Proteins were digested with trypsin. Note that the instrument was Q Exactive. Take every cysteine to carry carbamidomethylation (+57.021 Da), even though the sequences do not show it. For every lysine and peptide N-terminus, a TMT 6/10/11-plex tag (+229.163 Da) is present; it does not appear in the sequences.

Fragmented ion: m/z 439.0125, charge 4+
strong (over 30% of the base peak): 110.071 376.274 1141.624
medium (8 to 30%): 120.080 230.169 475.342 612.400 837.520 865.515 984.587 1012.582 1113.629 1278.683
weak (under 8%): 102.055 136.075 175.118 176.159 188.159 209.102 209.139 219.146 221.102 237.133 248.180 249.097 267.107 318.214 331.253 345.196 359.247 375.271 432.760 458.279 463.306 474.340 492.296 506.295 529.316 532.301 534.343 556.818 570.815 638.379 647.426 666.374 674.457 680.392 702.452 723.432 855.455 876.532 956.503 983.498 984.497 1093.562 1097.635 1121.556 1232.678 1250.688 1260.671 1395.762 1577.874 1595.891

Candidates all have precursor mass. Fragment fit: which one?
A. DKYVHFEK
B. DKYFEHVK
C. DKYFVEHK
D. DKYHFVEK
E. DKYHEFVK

It is B, DKYFEHVK. Series b and y, matched ions: 4 for A, 9 for B, 5 for C, 4 for D and 6 for E.

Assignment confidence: 99%
Peak identities:
m/z 376.27: y1
m/z 475.34: y2
m/z 612.40: y3
m/z 345.20: b1
m/z 702.45: b2
m/z 865.52: b3
m/z 1012.58: b4
m/z 1141.62: b5
m/z 1278.68: b6
m/z 359.25: y1-NH3
m/z 723.43: y4-H2O
m/z 1260.67: b6-H2O
m/z 674.46: a2
m/z 837.52: a3
m/z 984.59: a4
m/z 1113.63: a5
m/z 1250.69: a6
m/z 209.14: internal HV-CO
m/z 237.13: internal HV
m/z 249.10: internal EH-H2O
m/z 267.11: internal EH
m/z 102.06: immonium E
m/z 110.07: immonium H
m/z 120.08: immonium F
m/z 136.08: immonium Y
m/z 230.17: whole tag